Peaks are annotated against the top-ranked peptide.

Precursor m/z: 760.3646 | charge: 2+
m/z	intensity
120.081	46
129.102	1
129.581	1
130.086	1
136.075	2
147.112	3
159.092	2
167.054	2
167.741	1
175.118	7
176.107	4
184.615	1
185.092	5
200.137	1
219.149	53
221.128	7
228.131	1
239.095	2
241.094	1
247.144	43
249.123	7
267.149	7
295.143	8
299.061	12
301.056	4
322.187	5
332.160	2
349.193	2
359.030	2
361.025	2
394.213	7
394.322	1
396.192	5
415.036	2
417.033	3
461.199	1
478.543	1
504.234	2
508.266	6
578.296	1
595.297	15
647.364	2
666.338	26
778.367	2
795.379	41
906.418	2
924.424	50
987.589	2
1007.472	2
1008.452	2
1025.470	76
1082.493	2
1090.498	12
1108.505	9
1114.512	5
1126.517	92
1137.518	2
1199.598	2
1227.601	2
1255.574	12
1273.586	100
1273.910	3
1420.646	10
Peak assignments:
120.081 → imm F
159.092 → imm W
175.118 → y1
219.149 → a2
221.128 → internal FT-CO
247.144 → b2
249.123 → internal FT
267.149 → internal FF-CO
295.143 → internal FF
322.187 → y2
394.213 → b3
396.192 → internal FFT
504.234 → y8-H2O^2
508.266 → y3
578.296 → b5-H2O
595.297 → y4
666.338 → y5
795.379 → y6
906.418 → y7-H2O
924.424 → y7
1008.452 → y8-NH3
1025.470 → y8
1108.505 → y9-H2O
1126.517 → y9
1255.574 → y10-H2O
1273.586 → y10
1420.646 → y11
Candidate peptides: {"VFFTTEEASWFR": 0.99}
Modifications: none; Chemical formula: C73H98N16O20; Calculated monoisotopic mass: 1518.7143 Da; Cleavages seen: 11 of 11; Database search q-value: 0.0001; Neutral mass: 1518.715 Da; Order not shown by the fragments: none

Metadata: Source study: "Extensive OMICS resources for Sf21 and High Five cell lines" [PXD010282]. Species listed for the study: Spodoptera frugiperda and Trichoplusia ni. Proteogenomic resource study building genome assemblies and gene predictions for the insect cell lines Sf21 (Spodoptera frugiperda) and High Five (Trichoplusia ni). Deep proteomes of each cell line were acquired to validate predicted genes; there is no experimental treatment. The sample: strain: High Five; material: cells; extract: tryptic peptides, high pH reversed-phase prefractionated; method: MaxQuant Andromeda peak list, HCD FTMS. For digestion, trypsin was used. Charge deconvolution was applied to those fragments whose charge was readable.